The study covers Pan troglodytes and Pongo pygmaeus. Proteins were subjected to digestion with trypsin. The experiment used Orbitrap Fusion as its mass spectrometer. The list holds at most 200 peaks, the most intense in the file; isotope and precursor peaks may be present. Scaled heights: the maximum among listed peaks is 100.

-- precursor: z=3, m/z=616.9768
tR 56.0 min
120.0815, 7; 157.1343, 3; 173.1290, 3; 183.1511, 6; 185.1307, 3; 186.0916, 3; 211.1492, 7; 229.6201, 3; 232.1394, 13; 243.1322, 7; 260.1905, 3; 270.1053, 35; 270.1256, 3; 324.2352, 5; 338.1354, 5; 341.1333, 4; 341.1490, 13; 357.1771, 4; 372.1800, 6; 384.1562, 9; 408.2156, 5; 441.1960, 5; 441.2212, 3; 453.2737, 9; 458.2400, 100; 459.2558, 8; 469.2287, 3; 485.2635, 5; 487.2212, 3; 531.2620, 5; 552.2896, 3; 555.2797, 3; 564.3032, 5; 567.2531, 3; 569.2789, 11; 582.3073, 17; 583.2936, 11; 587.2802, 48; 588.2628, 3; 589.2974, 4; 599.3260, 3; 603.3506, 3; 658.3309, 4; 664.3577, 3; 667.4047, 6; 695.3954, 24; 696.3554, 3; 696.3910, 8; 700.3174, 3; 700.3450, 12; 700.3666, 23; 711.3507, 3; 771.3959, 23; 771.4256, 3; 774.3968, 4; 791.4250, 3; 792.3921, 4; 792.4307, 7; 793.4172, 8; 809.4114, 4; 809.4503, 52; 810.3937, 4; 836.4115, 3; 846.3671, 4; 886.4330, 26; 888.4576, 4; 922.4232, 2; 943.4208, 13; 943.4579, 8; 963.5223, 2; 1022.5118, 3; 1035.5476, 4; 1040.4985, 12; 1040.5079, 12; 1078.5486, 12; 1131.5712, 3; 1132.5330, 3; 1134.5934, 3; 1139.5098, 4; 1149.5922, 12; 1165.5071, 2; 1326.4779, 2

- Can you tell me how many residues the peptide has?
  It has 17 residues.

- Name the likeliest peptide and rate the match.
  PLIEELNPGDALEPEGR
Assignment confidence: 0.99

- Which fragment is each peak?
  y4+ 458.2400, b7+ 809.4503, y5+ 587.2802, y8+ 886.4330, b6+ 695.3954, y7+ 771.3959, y6+ 700.3666, b5+ 582.3073, y2+ 232.1394, PGDA internal 341.1490, b10+ 1078.5486, y10+ 1040.4985, b11+ 1149.5922, y5-H2O+ 569.2789, b4+ 453.2737, NPGD internal 384.1562, y9+ 943.4579, b7-NH3+ 792.4307, b2+ 211.1492, a2+ 183.1511, a6+ 667.4047, IEE internal 372.1800, b3+ 324.2352, LIEE internal 485.2635, b5-H2O+ 564.3032, ELN internal 357.1771, y10-H2O+ 1022.5118, y4++ 229.6201, LEPE internal 469.2287, b7-H2O+ 791.4250, AL internal 185.1307, AL-CO internal 157.1343, b11-H2O+ 1131.5712, b11-NH3+ 1132.5330, b9+ 963.5223

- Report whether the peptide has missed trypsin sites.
  Missed sites: 0.

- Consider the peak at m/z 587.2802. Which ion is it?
  The identity of the m/z 587.2802 peak is y5+: the last 5 residues (EPEGR), charge 1+.